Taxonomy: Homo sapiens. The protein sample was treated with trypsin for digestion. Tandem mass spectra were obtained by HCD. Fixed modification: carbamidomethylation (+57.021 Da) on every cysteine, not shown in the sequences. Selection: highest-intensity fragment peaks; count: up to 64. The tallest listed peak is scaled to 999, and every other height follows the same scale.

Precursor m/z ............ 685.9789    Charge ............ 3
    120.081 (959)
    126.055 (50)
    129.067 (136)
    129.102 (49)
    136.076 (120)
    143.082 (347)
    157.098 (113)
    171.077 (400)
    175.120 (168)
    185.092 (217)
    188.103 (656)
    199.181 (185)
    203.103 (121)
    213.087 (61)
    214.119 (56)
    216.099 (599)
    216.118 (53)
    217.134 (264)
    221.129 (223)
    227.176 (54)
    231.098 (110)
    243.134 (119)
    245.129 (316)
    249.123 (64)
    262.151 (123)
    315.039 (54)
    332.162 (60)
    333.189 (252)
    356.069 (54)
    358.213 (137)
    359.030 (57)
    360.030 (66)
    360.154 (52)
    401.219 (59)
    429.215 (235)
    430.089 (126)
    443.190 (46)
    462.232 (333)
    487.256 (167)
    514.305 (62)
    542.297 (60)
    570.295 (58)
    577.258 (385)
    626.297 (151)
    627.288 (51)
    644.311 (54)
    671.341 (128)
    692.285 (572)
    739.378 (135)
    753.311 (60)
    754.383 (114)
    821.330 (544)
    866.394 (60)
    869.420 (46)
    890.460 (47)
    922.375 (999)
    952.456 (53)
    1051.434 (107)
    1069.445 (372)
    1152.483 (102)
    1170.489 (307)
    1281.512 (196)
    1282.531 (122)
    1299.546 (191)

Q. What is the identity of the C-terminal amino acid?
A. Arginine [R].

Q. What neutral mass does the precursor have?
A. 2054.915 Da, calculated as (m/z − 1.00728) × 3.

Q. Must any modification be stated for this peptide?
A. No reportable modification.

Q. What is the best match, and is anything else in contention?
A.
* NTPSPFIETFTEDDEASR (confident, 99%)

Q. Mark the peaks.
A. 175.120 y1, 262.151 y2, 333.189 y3, 462.232 y4, 577.258 y5, 692.285 y6, 821.330 y7, 922.375 y8, 1069.445 y9, 1170.489 y10, 1299.546 y11, 216.099 b2, 644.311 b6, 245.129 y2-17, 1051.434 y9-18, 1152.483 y10-18, 626.297 b6-18, 739.378 b7-18, 188.103 a2, 157.098 int. PS-28, 185.092 int. PS, 203.103 int. ET-28, 213.087 int. ET-18, 221.129 int. TF-28, 231.098 int. ET, 243.134 int. IE, 249.123 int. TF, 332.162 int. SPF, 358.213 int. PFI, 429.215 int. PSPF, 487.256 int. PFIE, 542.297 int. PSPFI, 671.341 int. PSPFIE, 120.081 immonium F

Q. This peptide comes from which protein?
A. Glutamate--cysteine ligase catalytic subunit (GCLC, P48506), residues 212 to 229.

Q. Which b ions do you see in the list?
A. b2 and b6.

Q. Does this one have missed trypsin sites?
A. None were missed.